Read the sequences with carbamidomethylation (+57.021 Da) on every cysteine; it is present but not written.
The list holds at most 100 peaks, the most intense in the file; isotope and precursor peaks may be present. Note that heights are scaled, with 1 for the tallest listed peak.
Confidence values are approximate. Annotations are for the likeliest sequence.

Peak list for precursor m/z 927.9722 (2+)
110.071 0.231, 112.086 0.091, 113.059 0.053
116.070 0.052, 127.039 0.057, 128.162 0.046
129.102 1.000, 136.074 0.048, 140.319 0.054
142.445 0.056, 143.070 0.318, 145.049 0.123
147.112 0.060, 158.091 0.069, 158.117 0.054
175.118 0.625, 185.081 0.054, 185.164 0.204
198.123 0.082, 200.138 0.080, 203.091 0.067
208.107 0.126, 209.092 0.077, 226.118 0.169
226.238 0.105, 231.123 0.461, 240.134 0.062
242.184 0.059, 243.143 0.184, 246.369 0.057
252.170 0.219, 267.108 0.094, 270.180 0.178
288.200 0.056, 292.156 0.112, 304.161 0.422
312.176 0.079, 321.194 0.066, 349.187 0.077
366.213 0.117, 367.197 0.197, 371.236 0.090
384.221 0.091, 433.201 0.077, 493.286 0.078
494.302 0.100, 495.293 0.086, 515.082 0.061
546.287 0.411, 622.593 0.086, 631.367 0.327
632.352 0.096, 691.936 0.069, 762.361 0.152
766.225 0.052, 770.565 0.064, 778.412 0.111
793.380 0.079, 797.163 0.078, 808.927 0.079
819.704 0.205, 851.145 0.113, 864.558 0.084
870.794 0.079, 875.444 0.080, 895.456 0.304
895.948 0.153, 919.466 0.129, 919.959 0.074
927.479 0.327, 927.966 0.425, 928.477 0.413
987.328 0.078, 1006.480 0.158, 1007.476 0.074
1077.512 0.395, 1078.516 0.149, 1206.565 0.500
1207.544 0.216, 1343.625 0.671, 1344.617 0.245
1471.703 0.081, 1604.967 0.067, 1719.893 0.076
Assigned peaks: y1 +K 147.11, y9 1006.48, y10 +A 1077.51, y11 +E 1206.57, y12 +H 1343.63, b2 +AK 200.14, b7 778.41, y1-H2O 129.10, y4-NH3 371.24, y16-CH4SO 1719.89, b5-H2O 494.30, b5-NH3 495.29, b6-H2O 631.37, b6-NH3 632.35, prec-NH3++ 919.47, prec++ 927.97, imm H 110.07, y9 iso1 1007.48, y10 iso1 1078.52, y12 iso1 1344.62
Match: AKQALHEAVEM[+15.9949]DQAIGK - fairly high, 85%
Chemical formula: C78H131N23O27S | Monoisotopic mass: 1853.9305 Da | Share of listed intensity explained: 37% | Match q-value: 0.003 | Precursor neutral mass: 1853.930 Da

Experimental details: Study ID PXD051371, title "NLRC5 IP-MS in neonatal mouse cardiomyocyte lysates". Sample source (organism): Mus musculus. Protease for the digest: trypsin. Mass spectrometer Q Exactive HF, fragmentation HCD.